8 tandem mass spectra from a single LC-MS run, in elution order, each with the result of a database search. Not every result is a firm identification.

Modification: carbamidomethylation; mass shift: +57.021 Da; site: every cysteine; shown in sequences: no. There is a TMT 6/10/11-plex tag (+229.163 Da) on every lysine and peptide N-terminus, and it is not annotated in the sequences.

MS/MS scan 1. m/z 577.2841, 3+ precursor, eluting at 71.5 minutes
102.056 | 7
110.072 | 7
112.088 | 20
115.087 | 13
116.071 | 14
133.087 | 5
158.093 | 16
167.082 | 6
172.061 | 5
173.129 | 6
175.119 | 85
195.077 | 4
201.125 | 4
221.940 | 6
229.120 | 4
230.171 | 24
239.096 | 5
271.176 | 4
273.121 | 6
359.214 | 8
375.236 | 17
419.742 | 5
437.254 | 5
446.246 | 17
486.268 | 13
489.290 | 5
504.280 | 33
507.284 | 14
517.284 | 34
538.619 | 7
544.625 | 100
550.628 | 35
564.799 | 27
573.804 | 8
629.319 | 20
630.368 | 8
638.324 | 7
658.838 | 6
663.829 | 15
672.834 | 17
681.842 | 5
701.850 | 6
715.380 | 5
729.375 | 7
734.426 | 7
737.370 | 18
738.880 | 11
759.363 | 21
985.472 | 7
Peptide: ESALSRAS(ph)DESLR
P(correct): 0.98
Annotated peaks:
102.056 | 7 imm. E
110.072 | 7 unassigned
112.088 | 20 imm. R-17
115.087 | 13 unassigned
116.071 | 14 unassigned
133.087 | 5 unassigned
158.093 | 16 y1-17
167.082 | 6 unassigned
172.061 | 5 unassigned
173.129 | 6 internal LS-28
175.119 | 85 y1
195.077 | 4 unassigned
201.125 | 4 internal LS
221.940 | 6 unassigned
229.120 | 4 unassigned
230.171 | 24 whole tag
239.096 | 5 unassigned
271.176 | 4 y2-17
273.121 | 6 unassigned
359.214 | 8 b1
375.236 | 17 y3
419.742 | 5 unassigned
437.254 | 5 b6^2
446.246 | 17 b2
486.268 | 13 y4-18
489.290 | 5 a3
504.280 | 33 y4
507.284 | 14 b8-98^2
517.284 | 34 b3
538.619 | 7 unassigned
544.625 | 100 parent-98^3
550.628 | 35 unassigned
564.799 | 27 b9-98^2
573.804 | 8 unassigned
629.319 | 20 b10-98^2
630.368 | 8 b4
638.324 | 7 unassigned
658.838 | 6 unassigned
663.829 | 15 unassigned
672.834 | 17 b11-98^2
681.842 | 5 unassigned
701.850 | 6 unassigned
715.380 | 5 unassigned
729.375 | 7 b12-98^2
734.426 | 7 unassigned
737.370 | 18 unassigned
738.880 | 11 unassigned
759.363 | 21 y7-98
985.472 | 7 unassigned

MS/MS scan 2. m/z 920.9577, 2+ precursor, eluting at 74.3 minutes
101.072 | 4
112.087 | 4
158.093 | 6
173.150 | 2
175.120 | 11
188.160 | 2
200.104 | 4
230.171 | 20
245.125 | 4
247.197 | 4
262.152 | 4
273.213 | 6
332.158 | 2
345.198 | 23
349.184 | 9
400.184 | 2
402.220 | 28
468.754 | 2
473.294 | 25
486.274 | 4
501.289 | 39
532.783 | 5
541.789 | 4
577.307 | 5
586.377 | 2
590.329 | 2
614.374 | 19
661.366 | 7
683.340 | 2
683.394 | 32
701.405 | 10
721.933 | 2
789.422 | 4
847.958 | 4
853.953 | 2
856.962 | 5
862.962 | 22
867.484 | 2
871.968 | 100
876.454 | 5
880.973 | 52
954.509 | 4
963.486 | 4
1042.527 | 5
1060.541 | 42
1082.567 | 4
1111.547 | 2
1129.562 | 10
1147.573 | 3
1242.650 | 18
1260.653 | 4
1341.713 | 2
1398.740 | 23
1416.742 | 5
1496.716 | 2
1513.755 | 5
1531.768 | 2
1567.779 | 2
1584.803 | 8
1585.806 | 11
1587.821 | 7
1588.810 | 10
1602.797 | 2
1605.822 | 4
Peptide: DGVLS(ph)PSSQAQLSSR
P(correct): 0.98
Annotated peaks:
101.072 | 4 imm. Q
112.087 | 4 imm. R-17
158.093 | 6 y1-17
173.150 | 2 unassigned
175.120 | 11 y1
188.160 | 2 unassigned
200.104 | 4 internal QA
230.171 | 20 whole tag
245.125 | 4 y2-17
247.197 | 4 unassigned
262.152 | 4 y2
273.213 | 6 unassigned
332.158 | 2 y3-17
345.198 | 23 b1
349.184 | 9 y3
400.184 | 2 internal PSSQ
402.220 | 28 b2
468.754 | 2 unassigned
473.294 | 25 a3
486.274 | 4 unassigned
501.289 | 39 b3
532.783 | 5 unassigned
541.789 | 4 unassigned
577.307 | 5 unassigned
586.377 | 2 a4
590.329 | 2 y5
614.374 | 19 b4
661.366 | 7 y6
683.340 | 2 unassigned
683.394 | 32 b5-98
701.405 | 10 unassigned
721.933 | 2 unassigned
789.422 | 4 y7
847.958 | 4 unassigned
853.953 | 2 unassigned
856.962 | 5 unassigned
862.962 | 22 unassigned
867.484 | 2 b7-98
871.968 | 100 parent-98^2
876.454 | 5 y8
880.973 | 52 unassigned
954.509 | 4 b8-98
963.486 | 4 y9
1042.527 | 5 y10-18
1060.541 | 42 y10
1082.567 | 4 b9-98
1111.547 | 2 unassigned
1129.562 | 10 y11-98
1147.573 | 3 unassigned
1242.650 | 18 y12-98
1260.653 | 4 unassigned
1341.713 | 2 y13-98
1398.740 | 23 y14-98
1416.742 | 5 unassigned
1496.716 | 2 y14
1513.755 | 5 unassigned
1531.768 | 2 unassigned
1567.779 | 2 unassigned
1584.803 | 8 unassigned
1585.806 | 11 unassigned
1587.821 | 7 unassigned
1588.810 | 10 unassigned
1602.797 | 2 unassigned
1605.822 | 4 unassigned

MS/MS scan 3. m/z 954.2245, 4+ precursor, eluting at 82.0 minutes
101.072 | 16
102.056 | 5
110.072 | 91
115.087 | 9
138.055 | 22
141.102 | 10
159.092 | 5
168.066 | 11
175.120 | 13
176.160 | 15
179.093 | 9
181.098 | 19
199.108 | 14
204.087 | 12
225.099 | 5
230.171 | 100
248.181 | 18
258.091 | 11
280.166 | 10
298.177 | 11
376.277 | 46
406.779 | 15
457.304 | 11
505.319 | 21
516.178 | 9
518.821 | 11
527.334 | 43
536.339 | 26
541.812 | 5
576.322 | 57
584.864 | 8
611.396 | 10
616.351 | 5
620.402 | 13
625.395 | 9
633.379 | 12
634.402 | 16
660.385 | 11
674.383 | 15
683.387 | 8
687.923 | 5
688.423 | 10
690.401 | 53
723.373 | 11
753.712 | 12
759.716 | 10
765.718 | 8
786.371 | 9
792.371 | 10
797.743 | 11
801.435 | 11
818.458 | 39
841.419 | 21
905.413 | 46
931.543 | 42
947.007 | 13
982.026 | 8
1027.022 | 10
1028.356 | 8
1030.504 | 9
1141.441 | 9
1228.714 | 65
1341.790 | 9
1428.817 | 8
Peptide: RKS(ph)TAS(ph)PVPCEEQCHSLPTVLQGQEK
P(correct): 0.75
Alternatives: RKS(ph)TASPVPCEEQCHS(ph)LPTVLQGQEK, probability 0.15
Positional isomers that this scan does not fully resolve.
Annotated peaks for the leading candidate:
101.072 | 16 imm. Q
102.056 | 5 imm. E
110.072 | 91 imm. H
115.087 | 9 unassigned
138.055 | 22 unassigned
141.102 | 10 unassigned
159.092 | 5 unassigned
168.066 | 11 unassigned
175.120 | 13 unassigned
176.160 | 15 unassigned
179.093 | 9 unassigned
181.098 | 19 internal PT-18
199.108 | 14 internal PT
204.087 | 12 unassigned
225.099 | 5 internal HS
230.171 | 100 whole tag
248.181 | 18 unassigned
258.091 | 11 internal PC
280.166 | 10 internal SLP-18
298.177 | 11 internal SLP
376.277 | 46 y1
406.779 | 15 b3-98^2
457.304 | 11 b4-98^2
505.319 | 21 y2
516.178 | 9 internal PCEE
518.821 | 11 unassigned
527.334 | 43 unassigned
536.339 | 26 unassigned
541.812 | 5 b5^2
576.322 | 57 b6-98^2
584.864 | 8 unassigned
611.396 | 10 unassigned
616.351 | 5 y3-17
620.402 | 13 unassigned
625.395 | 9 unassigned
633.379 | 12 y3
634.402 | 16 unassigned
660.385 | 11 unassigned
674.383 | 15 b8-98^2
683.387 | 8 unassigned
687.923 | 5 unassigned
688.423 | 10 unassigned
690.401 | 53 y4
723.373 | 11 b8^2
753.712 | 12 unassigned
759.716 | 10 unassigned
765.718 | 8 unassigned
786.371 | 9 unassigned
792.371 | 10 unassigned
797.743 | 11 unassigned
801.435 | 11 y5-17
818.458 | 39 y5
841.419 | 21 unassigned
905.413 | 46 unassigned
931.543 | 42 y6
947.007 | 13 unassigned
982.026 | 8 unassigned
1027.022 | 10 unassigned
1028.356 | 8 unassigned
1030.504 | 9 unassigned
1141.441 | 9 unassigned
1228.714 | 65 y9
1341.790 | 9 y10
1428.817 | 8 unassigned

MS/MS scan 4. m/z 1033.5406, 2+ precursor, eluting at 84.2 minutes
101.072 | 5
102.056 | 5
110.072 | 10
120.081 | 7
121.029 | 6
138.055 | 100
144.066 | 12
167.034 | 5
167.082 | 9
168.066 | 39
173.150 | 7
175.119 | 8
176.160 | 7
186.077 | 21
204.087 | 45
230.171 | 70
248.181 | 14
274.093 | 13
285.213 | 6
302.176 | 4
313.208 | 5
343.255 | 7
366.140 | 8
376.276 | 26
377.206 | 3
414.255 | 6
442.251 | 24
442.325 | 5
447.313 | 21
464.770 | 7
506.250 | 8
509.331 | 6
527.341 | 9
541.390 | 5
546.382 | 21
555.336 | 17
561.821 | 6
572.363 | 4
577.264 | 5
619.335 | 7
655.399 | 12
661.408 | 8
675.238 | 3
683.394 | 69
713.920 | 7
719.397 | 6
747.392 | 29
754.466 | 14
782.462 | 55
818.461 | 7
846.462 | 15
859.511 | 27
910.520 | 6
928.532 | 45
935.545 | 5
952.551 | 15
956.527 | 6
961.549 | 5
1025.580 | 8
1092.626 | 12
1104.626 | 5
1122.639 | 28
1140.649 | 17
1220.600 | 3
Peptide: M(ox)EIQVPPS(ph)PTDVAK
P(correct): 0.98
Annotated peaks:
101.072 | 5 imm. Q
102.056 | 5 imm. E
110.072 | 10 unassigned
120.081 | 7 unassigned
121.029 | 6 unassigned
138.055 | 100 unassigned
144.066 | 12 unassigned
167.034 | 5 unassigned
167.082 | 9 unassigned
168.066 | 39 unassigned
173.150 | 7 unassigned
175.119 | 8 unassigned
176.160 | 7 unassigned
186.077 | 21 unassigned
204.087 | 45 unassigned
230.171 | 70 whole tag
248.181 | 14 unassigned
274.093 | 13 unassigned
285.213 | 6 unassigned
302.176 | 4 unassigned
313.208 | 5 unassigned
343.255 | 7 unassigned
366.140 | 8 unassigned
376.276 | 26 y1
377.206 | 3 b1
414.255 | 6 unassigned
442.251 | 24 b2-64
442.325 | 5 unassigned
447.313 | 21 y2
464.770 | 7 y7-98^2
506.250 | 8 b2
509.331 | 6 unassigned
527.341 | 9 unassigned
541.390 | 5 unassigned
546.382 | 21 y3
555.336 | 17 b3-64
561.821 | 6 y9-98^2
572.363 | 4 unassigned
577.264 | 5 unassigned
619.335 | 7 b3
655.399 | 12 unassigned
661.408 | 8 y4
675.238 | 3 internal PPS(ph)PTD
683.394 | 69 b4-64
713.920 | 7 unassigned
719.397 | 6 a4
747.392 | 29 b4
754.466 | 14 unassigned
782.462 | 55 b5-64
818.461 | 7 a5
846.462 | 15 b5
859.511 | 27 y6
910.520 | 6 unassigned
928.532 | 45 y7-98
935.545 | 5 unassigned
952.551 | 15 unassigned
956.527 | 6 unassigned
961.549 | 5 unassigned
1025.580 | 8 y8-98
1092.626 | 12 unassigned
1104.626 | 5 unassigned
1122.639 | 28 y9-98
1140.649 | 17 unassigned
1220.600 | 3 unassigned

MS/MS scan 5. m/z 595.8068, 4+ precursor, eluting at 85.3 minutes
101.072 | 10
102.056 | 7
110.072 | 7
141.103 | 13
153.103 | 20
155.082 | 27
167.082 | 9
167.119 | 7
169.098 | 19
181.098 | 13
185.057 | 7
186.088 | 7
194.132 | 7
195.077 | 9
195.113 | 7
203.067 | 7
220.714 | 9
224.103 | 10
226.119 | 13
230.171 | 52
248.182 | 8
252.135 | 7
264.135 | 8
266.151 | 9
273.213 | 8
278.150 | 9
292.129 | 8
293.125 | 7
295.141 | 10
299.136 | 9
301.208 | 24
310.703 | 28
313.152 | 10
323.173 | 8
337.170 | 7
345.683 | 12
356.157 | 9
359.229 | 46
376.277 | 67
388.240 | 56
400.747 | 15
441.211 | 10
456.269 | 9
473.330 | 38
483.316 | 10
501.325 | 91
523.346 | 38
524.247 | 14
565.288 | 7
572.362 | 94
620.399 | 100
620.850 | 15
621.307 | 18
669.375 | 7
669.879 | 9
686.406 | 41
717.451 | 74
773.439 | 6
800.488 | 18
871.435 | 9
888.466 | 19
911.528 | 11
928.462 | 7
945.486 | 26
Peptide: ASIANSDGPPAGSQT(ph)PPFK
P(correct): 0.98
Annotated peaks:
101.072 | 10 imm. Q
102.056 | 7 unassigned
110.072 | 7 unassigned
141.103 | 13 internal PA-28
153.103 | 20 unassigned
155.082 | 27 internal GP
167.082 | 9 unassigned
167.119 | 7 internal PP-28
169.098 | 19 internal PA
181.098 | 13 unassigned
185.057 | 7 internal SD-18
186.088 | 7 internal AN
194.132 | 7 unassigned
195.077 | 9 unassigned
195.113 | 7 internal PP
203.067 | 7 internal SD
220.714 | 9 unassigned
224.103 | 10 unassigned
226.119 | 13 internal PAG
230.171 | 52 whole tag
248.182 | 8 unassigned
252.135 | 7 internal GPP
264.135 | 8 unassigned
266.151 | 9 internal PPA
273.213 | 8 a1
278.150 | 9 unassigned
292.129 | 8 unassigned
293.125 | 7 unassigned
295.141 | 10 unassigned
299.136 | 9 unassigned
301.208 | 24 b1
310.703 | 28 y3^2
313.152 | 10 internal PAGS
323.173 | 8 internal GPPA
337.170 | 7 unassigned
345.683 | 12 unassigned
356.157 | 9 unassigned
359.229 | 46 y4^2
376.277 | 67 y1
388.240 | 56 b2
400.747 | 15 y5-98^2
441.211 | 10 internal PAGSQ
456.269 | 9 unassigned
473.330 | 38 a3
483.316 | 10 b3-18
501.325 | 91 b3
523.346 | 38 y2
524.247 | 14 unassigned
565.288 | 7 unassigned
572.362 | 94 b4
620.399 | 100 y3
620.850 | 15 y10-98^2
621.307 | 18 y9^2
669.375 | 7 b5-17
669.879 | 9 unassigned
686.406 | 41 b5
717.451 | 74 y4
773.439 | 6 b6
800.488 | 18 y5-98
871.435 | 9 b7-17
888.466 | 19 b7
911.528 | 11 unassigned
928.462 | 7 b8-17
945.486 | 26 b8

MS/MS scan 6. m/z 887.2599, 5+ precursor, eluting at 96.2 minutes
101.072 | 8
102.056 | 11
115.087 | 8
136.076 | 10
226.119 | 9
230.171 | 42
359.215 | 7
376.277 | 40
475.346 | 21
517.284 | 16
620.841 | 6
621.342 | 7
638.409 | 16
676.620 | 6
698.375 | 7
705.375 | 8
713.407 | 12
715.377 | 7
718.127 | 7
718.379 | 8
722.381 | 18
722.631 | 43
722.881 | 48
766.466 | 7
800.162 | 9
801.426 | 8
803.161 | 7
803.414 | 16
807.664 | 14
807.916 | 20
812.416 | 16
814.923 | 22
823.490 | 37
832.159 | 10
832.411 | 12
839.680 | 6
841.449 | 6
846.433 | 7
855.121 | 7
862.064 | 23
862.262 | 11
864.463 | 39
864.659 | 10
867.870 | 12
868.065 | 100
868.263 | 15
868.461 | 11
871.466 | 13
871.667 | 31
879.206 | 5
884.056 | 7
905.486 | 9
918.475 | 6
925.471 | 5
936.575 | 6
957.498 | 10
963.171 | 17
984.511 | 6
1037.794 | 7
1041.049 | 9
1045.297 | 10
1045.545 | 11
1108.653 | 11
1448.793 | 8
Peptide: ESAPVIREEATSELPGAERPGRPASS(ph)PQDATIGQYVK
P(correct): 0.70
Alternatives: ESAPVIREEATSELPGAERPGRPAS(ph)SPQDATIGQYVK, probability 0.15
Positional isomers that this scan does not fully resolve.
Annotated peaks for the leading candidate:
101.072 | 8 imm. Q
102.056 | 11 imm. E
115.087 | 8 unassigned
136.076 | 10 imm. Y
226.119 | 9 internal PGA
230.171 | 42 whole tag
359.215 | 7 b1
376.277 | 40 y1
475.346 | 21 y2
517.284 | 16 b3
620.841 | 6 b9^2
621.342 | 7 b9^2 13C
638.409 | 16 y3
676.620 | 6 unassigned
698.375 | 7 b11-17^2
705.375 | 8 unassigned
713.407 | 12 b5
715.377 | 7 unassigned
718.127 | 7 unassigned
718.379 | 8 unassigned
722.381 | 18 unassigned
722.631 | 43 unassigned
722.881 | 48 unassigned
766.466 | 7 y4
800.162 | 9 unassigned
801.426 | 8 unassigned
803.161 | 7 unassigned
803.414 | 16 unassigned
807.664 | 14 unassigned
807.916 | 20 unassigned
812.416 | 16 unassigned
814.923 | 22 b13^2
823.490 | 37 y5
832.159 | 10 unassigned
832.411 | 12 unassigned
839.680 | 6 unassigned
841.449 | 6 unassigned
846.433 | 7 y21^3
855.121 | 7 unassigned
862.064 | 23 unassigned
862.262 | 11 unassigned
864.463 | 39 unassigned
864.659 | 10 unassigned
867.870 | 12 unassigned
868.065 | 100 unassigned
868.263 | 15 unassigned
868.461 | 11 unassigned
871.466 | 13 b14^2
871.667 | 31 unassigned
879.206 | 5 unassigned
884.056 | 7 unassigned
905.486 | 9 unassigned
918.475 | 6 unassigned
925.471 | 5 unassigned
936.575 | 6 y6
957.498 | 10 unassigned
963.171 | 17 unassigned
984.511 | 6 unassigned
1037.794 | 7 unassigned
1041.049 | 9 unassigned
1045.297 | 10 unassigned
1045.545 | 11 unassigned
1108.653 | 11 y8
1448.793 | 8 y11

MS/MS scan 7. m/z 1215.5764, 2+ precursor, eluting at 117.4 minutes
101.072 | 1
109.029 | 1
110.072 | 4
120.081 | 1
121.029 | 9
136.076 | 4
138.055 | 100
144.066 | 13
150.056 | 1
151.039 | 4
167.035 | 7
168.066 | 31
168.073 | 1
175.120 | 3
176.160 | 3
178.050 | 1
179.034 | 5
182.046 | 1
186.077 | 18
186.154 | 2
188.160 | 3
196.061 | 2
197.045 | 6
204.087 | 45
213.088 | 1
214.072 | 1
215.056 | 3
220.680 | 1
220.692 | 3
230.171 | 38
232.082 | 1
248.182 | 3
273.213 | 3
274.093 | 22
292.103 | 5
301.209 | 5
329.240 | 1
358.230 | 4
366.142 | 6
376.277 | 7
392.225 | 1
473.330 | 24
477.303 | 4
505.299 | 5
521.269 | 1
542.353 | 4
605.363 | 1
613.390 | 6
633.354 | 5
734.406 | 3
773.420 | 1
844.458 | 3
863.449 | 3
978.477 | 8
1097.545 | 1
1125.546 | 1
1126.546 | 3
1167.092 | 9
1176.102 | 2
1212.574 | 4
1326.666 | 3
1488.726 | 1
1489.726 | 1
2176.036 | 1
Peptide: AGFQTEDFSLYACAS(ph)PK
P(correct): 0.99
Annotated peaks:
101.072 | 1 imm. Q
109.029 | 1 unassigned
110.072 | 4 unassigned
120.081 | 1 imm. F
121.029 | 9 unassigned
136.076 | 4 imm. Y
138.055 | 100 unassigned
144.066 | 13 unassigned
150.056 | 1 unassigned
151.039 | 4 unassigned
167.035 | 7 unassigned
168.066 | 31 unassigned
168.073 | 1 unassigned
175.120 | 3 unassigned
176.160 | 3 unassigned
178.050 | 1 unassigned
179.034 | 5 unassigned
182.046 | 1 unassigned
186.077 | 18 unassigned
186.154 | 2 unassigned
188.160 | 3 unassigned
196.061 | 2 unassigned
197.045 | 6 unassigned
204.087 | 45 unassigned
213.088 | 1 unassigned
214.072 | 1 unassigned
215.056 | 3 unassigned
220.680 | 1 unassigned
220.692 | 3 unassigned
230.171 | 38 whole tag
232.082 | 1 unassigned
248.182 | 3 unassigned
273.213 | 3 a1
274.093 | 22 unassigned
292.103 | 5 unassigned
301.209 | 5 b1
329.240 | 1 unassigned
358.230 | 4 b2
366.142 | 6 unassigned
376.277 | 7 y1
392.225 | 1 unassigned
473.330 | 24 y2
477.303 | 4 a3
505.299 | 5 b3
521.269 | 1 unassigned
542.353 | 4 y3-98
605.363 | 1 a4
613.390 | 6 y4-98
633.354 | 5 b4
734.406 | 3 b5
773.420 | 1 y5-98
844.458 | 3 y6-98
863.449 | 3 b6
978.477 | 8 b7
1097.545 | 1 a8
1125.546 | 1 b8
1126.546 | 3 unassigned
1167.092 | 9 unassigned
1176.102 | 2 unassigned
1212.574 | 4 b9
1326.666 | 3 unassigned
1488.726 | 1 b11
1489.726 | 1 b11 13C
2176.036 | 1 unassigned

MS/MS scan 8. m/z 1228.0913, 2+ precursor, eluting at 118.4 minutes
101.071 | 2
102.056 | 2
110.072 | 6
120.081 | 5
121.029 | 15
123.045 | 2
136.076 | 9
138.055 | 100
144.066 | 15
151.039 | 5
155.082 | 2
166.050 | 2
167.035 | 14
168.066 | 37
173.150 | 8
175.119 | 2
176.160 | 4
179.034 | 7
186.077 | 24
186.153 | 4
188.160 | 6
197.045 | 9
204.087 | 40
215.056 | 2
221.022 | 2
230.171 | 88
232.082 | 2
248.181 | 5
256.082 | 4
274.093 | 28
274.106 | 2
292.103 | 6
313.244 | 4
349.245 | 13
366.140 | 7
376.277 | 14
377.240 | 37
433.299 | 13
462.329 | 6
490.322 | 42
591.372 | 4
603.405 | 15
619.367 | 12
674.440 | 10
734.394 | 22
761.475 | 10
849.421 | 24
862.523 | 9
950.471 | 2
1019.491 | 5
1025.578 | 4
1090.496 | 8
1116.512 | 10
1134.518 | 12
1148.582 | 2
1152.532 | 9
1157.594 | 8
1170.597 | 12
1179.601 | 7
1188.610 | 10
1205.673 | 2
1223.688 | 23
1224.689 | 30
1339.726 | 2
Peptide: FLEDDTS(ph)DPTYTSALGGK
P(correct): 0.90
Annotated peaks:
101.071 | 2 unassigned
102.056 | 2 imm. E
110.072 | 6 unassigned
120.081 | 5 imm. F
121.029 | 15 unassigned
123.045 | 2 unassigned
136.076 | 9 imm. Y
138.055 | 100 unassigned
144.066 | 15 unassigned
151.039 | 5 unassigned
155.082 | 2 unassigned
166.050 | 2 unassigned
167.035 | 14 unassigned
168.066 | 37 unassigned
173.150 | 8 unassigned
175.119 | 2 unassigned
176.160 | 4 unassigned
179.034 | 7 unassigned
186.077 | 24 unassigned
186.153 | 4 unassigned
188.160 | 6 unassigned
197.045 | 9 unassigned
204.087 | 40 unassigned
215.056 | 2 unassigned
221.022 | 2 unassigned
230.171 | 88 whole tag
232.082 | 2 unassigned
248.181 | 5 unassigned
256.082 | 4 unassigned
274.093 | 28 unassigned
274.106 | 2 unassigned
292.103 | 6 unassigned
313.244 | 4 unassigned
349.245 | 13 a1
366.140 | 7 unassigned
376.277 | 14 y1
377.240 | 37 b1
433.299 | 13 y2
462.329 | 6 a2
490.322 | 42 b2
591.372 | 4 a3
603.405 | 15 y4
619.367 | 12 b3
674.440 | 10 y5
734.394 | 22 b4
761.475 | 10 y6
849.421 | 24 b5
862.523 | 9 y7
950.471 | 2 b6
1019.491 | 5 b7-98
1025.578 | 4 y8
1090.496 | 8 unassigned
1116.512 | 10 unassigned
1134.518 | 12 b8-98
1148.582 | 2 unassigned
1152.532 | 9 unassigned
1157.594 | 8 unassigned
1170.597 | 12 unassigned
1179.601 | 7 unassigned
1188.610 | 10 unassigned
1205.673 | 2 y10-18
1223.688 | 23 y10
1224.689 | 30 y10 13C
1339.726 | 2 unassigned

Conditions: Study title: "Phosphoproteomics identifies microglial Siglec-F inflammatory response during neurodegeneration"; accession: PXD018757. The material is from Mus musculus. Conditions of this sample: method: TMT labelled, phosphopeptide enrichment, LC-MS/MS. Peptides were produced with trypsin as the protease. Fragmentation used: HCD.